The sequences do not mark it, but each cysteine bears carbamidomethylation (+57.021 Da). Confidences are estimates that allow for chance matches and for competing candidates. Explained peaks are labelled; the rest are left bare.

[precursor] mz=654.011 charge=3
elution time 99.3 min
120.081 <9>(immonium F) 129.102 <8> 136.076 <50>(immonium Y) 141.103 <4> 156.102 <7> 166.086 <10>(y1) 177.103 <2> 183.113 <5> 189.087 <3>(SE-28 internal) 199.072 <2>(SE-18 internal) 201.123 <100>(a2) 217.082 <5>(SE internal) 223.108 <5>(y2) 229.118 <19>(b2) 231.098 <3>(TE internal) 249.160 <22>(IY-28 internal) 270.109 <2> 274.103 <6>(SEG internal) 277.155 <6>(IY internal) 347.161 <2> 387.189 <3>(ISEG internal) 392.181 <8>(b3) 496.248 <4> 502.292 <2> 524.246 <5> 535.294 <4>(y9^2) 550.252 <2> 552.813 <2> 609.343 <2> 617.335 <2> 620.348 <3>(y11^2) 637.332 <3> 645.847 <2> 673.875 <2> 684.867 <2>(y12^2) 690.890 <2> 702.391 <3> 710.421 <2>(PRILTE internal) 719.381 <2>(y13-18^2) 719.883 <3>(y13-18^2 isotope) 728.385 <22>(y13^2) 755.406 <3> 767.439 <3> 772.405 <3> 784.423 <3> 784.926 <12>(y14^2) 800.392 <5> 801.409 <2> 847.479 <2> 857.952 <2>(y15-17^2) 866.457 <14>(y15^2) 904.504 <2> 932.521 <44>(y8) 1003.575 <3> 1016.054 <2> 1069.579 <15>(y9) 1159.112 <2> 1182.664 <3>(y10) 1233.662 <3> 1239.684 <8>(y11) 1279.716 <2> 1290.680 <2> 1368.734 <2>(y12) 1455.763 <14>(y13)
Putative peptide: DIYISEGLHPRILTEGF (very likely, 95%); DLYISEGLHPRIITEGF (long shot, 5%)
PTMs: none
Elemental formula: C90H138N22O27
Cleavages seen: 10 of 16
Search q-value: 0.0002
Species: Trichoplusia ni
Residues the ladder does not order: D1-I2, P10-E15

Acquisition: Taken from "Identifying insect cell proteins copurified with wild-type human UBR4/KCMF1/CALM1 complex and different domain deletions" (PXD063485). The sample is from Trichoplusia ni. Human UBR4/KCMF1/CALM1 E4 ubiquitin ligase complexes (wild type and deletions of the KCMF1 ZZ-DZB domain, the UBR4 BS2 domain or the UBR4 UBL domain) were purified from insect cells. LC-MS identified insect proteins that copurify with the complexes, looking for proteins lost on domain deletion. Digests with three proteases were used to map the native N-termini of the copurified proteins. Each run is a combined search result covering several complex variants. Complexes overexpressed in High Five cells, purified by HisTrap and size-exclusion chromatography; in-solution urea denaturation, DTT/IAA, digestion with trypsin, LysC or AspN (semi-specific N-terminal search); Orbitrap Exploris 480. Recorded for this sample: strain: High Five cells; material: purified recombinant human UBR4/KCMF1/CALM1 complex with copurified insect proteins; extract: HisTrap affinity and size-exclusion purification. The digest was prepared with Asp-N. Measured on Orbitrap Exploris 480 (HCD).